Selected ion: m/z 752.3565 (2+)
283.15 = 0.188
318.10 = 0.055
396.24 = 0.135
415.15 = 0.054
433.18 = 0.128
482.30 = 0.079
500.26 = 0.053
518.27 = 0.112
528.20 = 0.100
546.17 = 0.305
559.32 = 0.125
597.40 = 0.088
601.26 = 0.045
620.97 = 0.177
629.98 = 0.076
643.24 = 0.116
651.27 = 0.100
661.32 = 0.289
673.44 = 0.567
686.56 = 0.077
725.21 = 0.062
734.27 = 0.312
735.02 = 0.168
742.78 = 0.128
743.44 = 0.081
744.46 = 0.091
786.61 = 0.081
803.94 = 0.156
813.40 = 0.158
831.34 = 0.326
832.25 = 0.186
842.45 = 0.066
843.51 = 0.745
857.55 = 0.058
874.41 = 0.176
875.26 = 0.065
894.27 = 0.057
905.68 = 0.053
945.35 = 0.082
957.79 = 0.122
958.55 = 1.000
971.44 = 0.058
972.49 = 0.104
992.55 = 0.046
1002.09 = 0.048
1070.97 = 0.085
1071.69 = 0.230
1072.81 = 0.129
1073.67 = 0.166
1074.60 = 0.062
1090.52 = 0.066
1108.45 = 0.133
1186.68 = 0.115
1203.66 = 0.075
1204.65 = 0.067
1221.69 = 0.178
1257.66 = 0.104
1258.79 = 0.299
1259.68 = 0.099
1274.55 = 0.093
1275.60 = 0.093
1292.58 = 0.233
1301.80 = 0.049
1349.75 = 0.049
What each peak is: 283.15 y3; 396.24 y4; 559.32 y5; 673.44 y6; 786.61 y7; 843.51 y8; 958.55 y9; 1071.69 y10; 1186.68 y11; 1301.80 y12; 651.27 y12++; 318.10 b3; 433.18 b4; 546.17 b5; 661.32 b6; 831.34 b8; 945.35 b9; 1108.45 b10; 1221.69 b11; 1292.58 b12; 1349.75 b13; 415.15 b4-H2O; 528.20 b5-H2O; 643.24 b6-H2O; 813.40 b8-H2O; 1090.52 b10-H2O; 1203.66 b11-H2O; 1274.55 b12-H2O; 1275.60 b12-NH3; 518.27 a5; 743.44 parent-H2O++; 832.25 b8 iso1; 1072.81 y10 iso1
Leading candidate: DSDDLDGLNYLAGK[Label:13C(6)15N(2)]
ID confidence: very strong, 99%
PTMs: a heavy SILAC label on K14
Calculated monoisotopic mass: 1502.6980 Da
Precursor mass error: +0.3 ppm
Intensity explained: 66%
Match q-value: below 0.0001
Source protein: Glucose-6-phosphate isomerase (pgi, A6QFH3)
Residues: 338-351
Protein's organism: Staphylococcus aureus
Order not shown by the fragments: D1-S2

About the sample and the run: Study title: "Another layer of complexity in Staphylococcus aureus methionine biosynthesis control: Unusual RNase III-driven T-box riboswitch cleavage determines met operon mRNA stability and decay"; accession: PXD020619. The sample was sourced from Staphylococcus aureus subsp. aureus str. Newman. The sample: strain: Newman; material: cells; medium: chemically defined medium without methionine; treatment: methionine addition after methionine deprivation; dose: 10 mM methionine. The peptides result from digestion with trypsin. Fragment tolerance: 0.5 m/z.